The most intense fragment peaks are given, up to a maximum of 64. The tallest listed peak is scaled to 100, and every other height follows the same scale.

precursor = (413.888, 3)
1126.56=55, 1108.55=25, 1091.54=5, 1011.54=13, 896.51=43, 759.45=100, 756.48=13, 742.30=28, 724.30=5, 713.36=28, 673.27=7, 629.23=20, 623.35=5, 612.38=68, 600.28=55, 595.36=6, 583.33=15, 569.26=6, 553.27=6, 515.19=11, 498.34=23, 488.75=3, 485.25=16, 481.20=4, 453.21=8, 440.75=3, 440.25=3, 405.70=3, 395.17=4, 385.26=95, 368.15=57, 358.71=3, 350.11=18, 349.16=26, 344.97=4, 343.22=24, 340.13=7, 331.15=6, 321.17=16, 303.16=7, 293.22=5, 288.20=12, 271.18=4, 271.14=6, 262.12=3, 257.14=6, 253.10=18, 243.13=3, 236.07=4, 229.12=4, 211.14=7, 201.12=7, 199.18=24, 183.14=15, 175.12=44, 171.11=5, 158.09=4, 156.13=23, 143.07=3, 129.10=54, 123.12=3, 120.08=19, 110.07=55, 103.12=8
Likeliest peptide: IDDHFNLPIR
How sure: 99%
Modifications: none
Theoretical neutral mass: 1238.6408 Da
Share of listed intensity explained: 55%
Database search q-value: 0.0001
Order taken from the database: none
Matched peaks: y1+ = 175.12, y2+ = 288.20, y3+ = 385.26, y4+ = 498.34, y5+ = 612.38, y6+ = 759.45, y7+ = 896.51, y8+ = 1011.54, y9+ = 1126.56, b2+ = 229.12, b4+ = 481.20, b6+ = 742.30, y1-NH3+ = 158.09, y2-NH3+ = 271.18, y5-NH3+ = 595.36, y7-NH3++ = 440.25, y9-H2O+ = 1108.55, b6-H2O+ = 724.30, a2+ = 201.12, a4+ = 453.21, internal LP = 211.14, internal FN = 262.12, internal DDHF = 515.19, Imm-H = 110.07, Imm-F = 120.08, y7-NH3++ isotope = 440.75

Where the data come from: The protease here was trypsin.